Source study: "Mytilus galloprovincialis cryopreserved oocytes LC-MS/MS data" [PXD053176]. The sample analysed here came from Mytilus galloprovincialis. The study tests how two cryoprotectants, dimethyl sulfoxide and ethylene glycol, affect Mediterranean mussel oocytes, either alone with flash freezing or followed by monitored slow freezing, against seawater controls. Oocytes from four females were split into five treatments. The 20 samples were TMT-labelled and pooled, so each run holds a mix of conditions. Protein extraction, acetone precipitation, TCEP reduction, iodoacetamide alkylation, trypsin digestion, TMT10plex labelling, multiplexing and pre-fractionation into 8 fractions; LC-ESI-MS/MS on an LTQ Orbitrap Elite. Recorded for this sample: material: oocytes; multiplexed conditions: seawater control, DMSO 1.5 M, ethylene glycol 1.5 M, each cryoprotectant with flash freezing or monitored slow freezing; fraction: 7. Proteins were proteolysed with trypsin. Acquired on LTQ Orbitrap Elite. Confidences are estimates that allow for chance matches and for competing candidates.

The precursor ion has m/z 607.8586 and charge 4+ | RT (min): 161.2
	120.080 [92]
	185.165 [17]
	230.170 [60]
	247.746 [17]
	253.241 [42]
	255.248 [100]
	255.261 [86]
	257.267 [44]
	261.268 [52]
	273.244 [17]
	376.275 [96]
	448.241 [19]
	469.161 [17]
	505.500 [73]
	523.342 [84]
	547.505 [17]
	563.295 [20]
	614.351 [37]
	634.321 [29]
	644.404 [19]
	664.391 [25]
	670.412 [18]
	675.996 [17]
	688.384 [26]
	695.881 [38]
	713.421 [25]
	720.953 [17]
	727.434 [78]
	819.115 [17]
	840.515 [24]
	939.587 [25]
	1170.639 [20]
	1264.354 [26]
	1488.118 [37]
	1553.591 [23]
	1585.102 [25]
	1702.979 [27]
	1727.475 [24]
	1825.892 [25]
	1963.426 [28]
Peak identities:
| m/z | ion |
|---|---|
| 120.080 | immonium F |
| 230.170 | cleaved tag |
| 376.275 | y1 |
| 448.241 | b2 |
| 523.342 | y2 |
| 670.412 | y3 |
| 695.881 | b8++ |
| 727.434 | y4 |
| 840.515 | y5 |
| 939.587 | y6 |
First choice: [TMT6plex]-AM[Oxidation]IEK[TMT6plex]DEVVVIGFFK[TMT6plex]
Probability: 0.99
Elemental formula: C105[13C]12H189N20[15N]3O29S | Error: -0.1 ppm | Cleavages seen: 8 of 14 | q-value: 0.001 | Precursor neutral mass: 2427.405 Da